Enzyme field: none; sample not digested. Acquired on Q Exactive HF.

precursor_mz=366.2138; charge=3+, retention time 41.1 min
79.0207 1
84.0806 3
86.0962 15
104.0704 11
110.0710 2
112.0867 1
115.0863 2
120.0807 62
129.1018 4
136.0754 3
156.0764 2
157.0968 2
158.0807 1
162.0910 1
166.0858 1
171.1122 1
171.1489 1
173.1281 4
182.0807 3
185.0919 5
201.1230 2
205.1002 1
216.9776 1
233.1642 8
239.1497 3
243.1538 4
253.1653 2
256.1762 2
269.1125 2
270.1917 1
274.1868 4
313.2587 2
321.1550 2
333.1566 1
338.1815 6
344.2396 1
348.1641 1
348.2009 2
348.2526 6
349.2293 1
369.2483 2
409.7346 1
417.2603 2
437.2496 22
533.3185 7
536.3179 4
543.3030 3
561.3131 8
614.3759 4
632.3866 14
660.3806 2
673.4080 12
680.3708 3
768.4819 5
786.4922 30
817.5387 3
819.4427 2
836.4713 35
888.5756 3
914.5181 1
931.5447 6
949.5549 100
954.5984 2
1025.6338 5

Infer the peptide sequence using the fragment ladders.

The precursor sits at m/z 366.2138 with charge 3+, so the neutral mass is 1095.620 Da.

y ladder, read from the C-terminal end, beginning with water plus a proton (19.018):
y1 182.0807: +163.0629 = Y
y2 338.1815: +156.1008 = R
y3 437.2496: +99.0681 = V
y4 536.3179: +99.0683 = V
y6 680.3708: +144.0529 = perhaps G + S (order unknown)
y7 836.4713: +156.1005 = R
y8 949.5549: +113.0836 = L/I
Last y ion to whole peptide (MH+): 147.07 = F

Beginning at a proton (1.007), read the b ions from the N-terminus:
b ion 417.2603: +416.2530 = an open gap
b ion 561.3131: +144.0528 = perhaps G + S (order unknown)
b ion 660.3806: +99.0675 = V
From: last b ion; to: whole peptide (MH+ - H2O); difference: 418.24 = an open gap

Partial sequence: FLR{144.0528}VVRY. Each L may be isoleucine.

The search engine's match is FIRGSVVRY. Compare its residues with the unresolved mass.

144.0528: GS, 144.053 by calculation
Calculated mass 1095.619 Da; observed 1095.620 Da.

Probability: 0.99
Assigned peaks: [(182.0807, "y1"), (338.1815, "y2"), (437.2496, "y3"), (536.3179, "y4"), (680.3708, "y6"), (836.4713, "y7"), (949.5549, "y8"), (417.2603, "b3"), (561.3131, "b5"), (660.3806, "b6"), (321.1550, "y2-NH3"), (819.4427, "y7-NH3"), (409.7346, "y7-H2O++"), (931.5447, "y8-H2O"), (543.3030, "b5-H2O"), (233.1642, "a2"), (533.3185, "a5"), (632.3866, "a6"), (256.1762, "VR internal"), (270.1917, "IR internal"), (86.0962, "immonium L/I"), (112.0867, "immonium R-NH3"), (120.0807, "immonium F"), (136.0754, "immonium Y")]